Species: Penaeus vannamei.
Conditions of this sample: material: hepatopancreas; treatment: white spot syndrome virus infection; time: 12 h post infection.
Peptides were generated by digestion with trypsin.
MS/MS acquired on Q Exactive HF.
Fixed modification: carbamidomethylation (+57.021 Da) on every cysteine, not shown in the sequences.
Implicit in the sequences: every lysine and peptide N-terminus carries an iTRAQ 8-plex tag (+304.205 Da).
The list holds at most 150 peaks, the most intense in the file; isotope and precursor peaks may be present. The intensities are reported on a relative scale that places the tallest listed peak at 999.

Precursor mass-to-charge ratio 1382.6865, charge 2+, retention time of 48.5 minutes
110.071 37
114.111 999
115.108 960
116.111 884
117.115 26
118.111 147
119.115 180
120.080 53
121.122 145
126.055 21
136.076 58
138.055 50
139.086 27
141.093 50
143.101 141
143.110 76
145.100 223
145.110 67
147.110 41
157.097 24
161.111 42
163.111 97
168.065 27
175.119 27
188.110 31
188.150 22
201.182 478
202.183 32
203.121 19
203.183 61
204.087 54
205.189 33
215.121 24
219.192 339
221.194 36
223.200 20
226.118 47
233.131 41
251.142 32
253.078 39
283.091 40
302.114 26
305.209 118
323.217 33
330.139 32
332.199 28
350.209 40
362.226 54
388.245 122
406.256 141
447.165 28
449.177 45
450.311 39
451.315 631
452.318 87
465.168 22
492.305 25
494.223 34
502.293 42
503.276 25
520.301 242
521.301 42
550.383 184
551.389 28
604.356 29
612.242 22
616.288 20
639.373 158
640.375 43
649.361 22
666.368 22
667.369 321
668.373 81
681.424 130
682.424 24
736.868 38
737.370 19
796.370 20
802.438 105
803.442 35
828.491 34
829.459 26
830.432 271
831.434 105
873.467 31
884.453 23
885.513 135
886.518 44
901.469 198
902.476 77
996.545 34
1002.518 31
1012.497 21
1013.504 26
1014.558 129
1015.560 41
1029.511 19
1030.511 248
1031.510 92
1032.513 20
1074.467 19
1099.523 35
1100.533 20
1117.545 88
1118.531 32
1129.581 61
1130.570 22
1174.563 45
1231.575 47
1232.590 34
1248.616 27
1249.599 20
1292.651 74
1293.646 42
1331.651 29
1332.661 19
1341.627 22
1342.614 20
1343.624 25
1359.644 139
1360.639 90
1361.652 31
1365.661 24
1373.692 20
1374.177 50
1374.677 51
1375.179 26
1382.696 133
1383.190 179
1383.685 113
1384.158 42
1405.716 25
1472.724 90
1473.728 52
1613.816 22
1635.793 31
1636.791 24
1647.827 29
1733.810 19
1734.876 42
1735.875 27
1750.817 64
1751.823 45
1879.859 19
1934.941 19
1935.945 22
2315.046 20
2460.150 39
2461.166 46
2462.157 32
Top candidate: TNFYAESGGQIYDEGFMVK, probability 0.99
PTMs: only the fixed ones | Formula: C111[13C]14H186N28[15N]2O38S | Precursor mass error: -3.3 ppm | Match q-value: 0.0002 | Precursor neutral mass: 2763.358 Da | Stretches of unproven order: none
Peak labels:
- reporter ion, 114.111
- reporter ion, 115.108
- reporter ion, 116.111
- reporter ion, 117.115
- reporter ion, 118.111
- reporter ion, 119.115
- reporter ion, 121.122
- imm Y, 136.076
- intact tag, 305.209
- int(SGGQ), 330.139
- b(1), 406.256
- y(1), 451.315
- y(1) isotope, 452.318
- a(2), 492.305
- b(2)-H2O, 502.293
- b(2)-NH3, 503.276
- b(2), 520.301
- b(2) isotope, 521.301
- y(2), 550.383
- y(2) isotope, 551.389
- a(3), 639.373
- a(3) isotope, 640.375
- b(3)-H2O, 649.361
- b(3), 667.369
- b(3) isotope, 668.373
- y(3), 681.424
- y(3) isotope, 682.424
- a(4), 802.438
- a(4) isotope, 803.442
- y(4), 828.491
- b(4), 830.432
- b(4) isotope, 831.434
- y(5), 885.513
- y(5) isotope, 886.518
- b(5), 901.469
- b(5) isotope, 902.476
- y(6)-H2O, 996.545
- a(6), 1002.518
- b(6)-H2O, 1012.497
- b(6)-H2O isotope, 1013.504
- y(6), 1014.558
- y(6) isotope, 1015.560
- b(6), 1030.511
- b(6) isotope, 1031.510
- b(6) 2nd isotope, 1032.513
- b(7)-H2O, 1099.523
- b(7)-H2O isotope, 1100.533
- b(7), 1117.545
- y(7), 1129.581
- b(8), 1174.563
- b(9), 1231.575
- y(8), 1292.651
- y(8) isotope, 1293.646
- a(10), 1331.651
- a(10) isotope, 1332.661
- b(10)-H2O, 1341.627
- b(10)-NH3, 1342.614
- b(10)-NH3 isotope, 1343.624
- b(10), 1359.644
- b(10) isotope, 1360.639
- b(10) 2nd isotope, 1361.652
- p-H2O++, 1373.692
- p-NH3++, 1374.177
- p-NH3++ isotope, 1374.677
- p-NH3++ 2nd isotope, 1375.179
- y(9), 1405.716
- b(11), 1472.724
- b(11) isotope, 1473.728
- b(12), 1635.793
- b(12) isotope, 1636.791
- y(12), 1647.827
- b(13), 1750.817
- b(13) isotope, 1751.823
- b(14), 1879.859
- y(15), 1934.941
- y(15) isotope, 1935.945